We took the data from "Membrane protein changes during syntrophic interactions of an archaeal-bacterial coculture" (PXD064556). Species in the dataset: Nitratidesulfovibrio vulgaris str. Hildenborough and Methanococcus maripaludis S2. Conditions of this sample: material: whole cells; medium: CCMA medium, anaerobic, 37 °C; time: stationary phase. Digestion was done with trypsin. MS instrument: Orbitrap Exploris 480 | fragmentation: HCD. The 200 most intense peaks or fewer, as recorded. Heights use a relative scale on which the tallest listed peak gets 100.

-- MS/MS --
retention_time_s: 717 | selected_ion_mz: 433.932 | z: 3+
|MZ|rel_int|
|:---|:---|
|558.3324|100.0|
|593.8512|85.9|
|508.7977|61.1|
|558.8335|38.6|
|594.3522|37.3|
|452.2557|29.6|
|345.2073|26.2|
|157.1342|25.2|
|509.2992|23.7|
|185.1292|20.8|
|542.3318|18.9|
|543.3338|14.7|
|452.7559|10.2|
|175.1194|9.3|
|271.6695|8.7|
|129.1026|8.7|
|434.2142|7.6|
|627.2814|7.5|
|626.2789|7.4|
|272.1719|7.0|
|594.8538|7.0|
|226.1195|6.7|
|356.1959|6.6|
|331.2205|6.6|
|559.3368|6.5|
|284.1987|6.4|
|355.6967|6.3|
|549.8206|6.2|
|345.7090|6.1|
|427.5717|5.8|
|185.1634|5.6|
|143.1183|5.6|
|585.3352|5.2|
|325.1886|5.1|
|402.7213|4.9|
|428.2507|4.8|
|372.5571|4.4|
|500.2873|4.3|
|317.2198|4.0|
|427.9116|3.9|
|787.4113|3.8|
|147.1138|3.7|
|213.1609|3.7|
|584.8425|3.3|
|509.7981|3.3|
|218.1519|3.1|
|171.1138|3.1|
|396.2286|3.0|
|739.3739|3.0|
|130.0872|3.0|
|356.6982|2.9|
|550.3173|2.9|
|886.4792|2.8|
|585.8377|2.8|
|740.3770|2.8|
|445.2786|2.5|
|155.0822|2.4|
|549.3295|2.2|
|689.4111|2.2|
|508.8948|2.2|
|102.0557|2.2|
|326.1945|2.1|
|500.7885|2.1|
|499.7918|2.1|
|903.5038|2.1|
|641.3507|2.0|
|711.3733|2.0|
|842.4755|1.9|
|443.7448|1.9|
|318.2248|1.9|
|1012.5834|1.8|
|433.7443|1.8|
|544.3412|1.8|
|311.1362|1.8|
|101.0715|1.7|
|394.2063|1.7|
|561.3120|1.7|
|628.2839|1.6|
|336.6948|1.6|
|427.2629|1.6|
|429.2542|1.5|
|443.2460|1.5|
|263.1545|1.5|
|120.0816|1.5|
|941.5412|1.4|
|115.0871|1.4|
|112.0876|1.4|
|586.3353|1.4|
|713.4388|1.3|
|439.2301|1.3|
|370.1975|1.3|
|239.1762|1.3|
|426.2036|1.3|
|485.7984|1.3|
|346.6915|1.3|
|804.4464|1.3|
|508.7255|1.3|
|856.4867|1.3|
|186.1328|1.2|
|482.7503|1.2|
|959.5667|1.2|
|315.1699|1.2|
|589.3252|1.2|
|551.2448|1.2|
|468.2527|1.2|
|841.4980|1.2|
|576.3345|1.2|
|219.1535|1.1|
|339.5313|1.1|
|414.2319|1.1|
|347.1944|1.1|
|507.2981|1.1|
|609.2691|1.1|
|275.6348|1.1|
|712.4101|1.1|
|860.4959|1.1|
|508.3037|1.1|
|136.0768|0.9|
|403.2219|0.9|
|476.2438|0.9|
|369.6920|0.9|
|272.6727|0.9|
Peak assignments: 558.3324 -> y9^2, 593.8512 -> y10^2, 508.7977 -> y8^2, 558.8335 -> y9^2 isotope, 594.3522 -> y10^2 isotope, 452.2557 -> y7^2, 345.2073 -> y5^2, 157.1342 -> a2, 509.2992 -> y8^2 isotope, 185.1292 -> b2, 452.7559 -> y7^2 isotope, 175.1194 -> y1, 594.8538 -> y10^2 2nd isotope, 331.2205 -> y2, 559.3368 -> y9^2 2nd isotope, 284.1987 -> b3, 549.8206 -> y9-NH3^2, 345.7090 -> y5^2 isotope, 185.1634 -> VL-CO internal, 143.1183 -> AV-CO internal, 585.3352 -> y10-NH3^2, 402.7213 -> y6^2, 372.5571 -> y9^3, 500.2873 -> y8-NH3^2, 787.4113 -> y6-NH3, 213.1609 -> VL internal, 584.8425 -> y10-H2O^2, 509.7981 -> y8^2 2nd isotope, 171.1138 -> AV internal, 550.3173 -> y9-NH3^2 isotope, 886.4792 -> y7-NH3, 585.8377 -> y10-NH3^2 isotope, 549.3295 -> y9-H2O^2, 689.4111 -> y5, 102.0557 -> immonium E, 500.7885 -> y8-NH3^2 isotope, 499.7918 -> y8-H2O^2, 903.5038 -> y7, 443.7448 -> y7-NH3^2, 394.2063 -> y6-NH3^2, 561.3120 -> y4, 336.6948 -> y5-NH3^2, 443.2460 -> y7-H2O^2, 112.0876 -> immonium R-NH3, 586.3353 -> y10-NH3^2 2nd isotope, 186.1328 -> b2 isotope, 339.5313 -> y8^3, 403.2219 -> y6^2 isotope
Top hit: LAVLVDKTERR
How sure: confident
Molecular formula: C56H102N18O17
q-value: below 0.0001
Protein match: Hypoxanthine phosphoribosyltransferase (hpt, Q72BP6)
Protein positions: 124-134
Order not shown by the fragments: T8-E9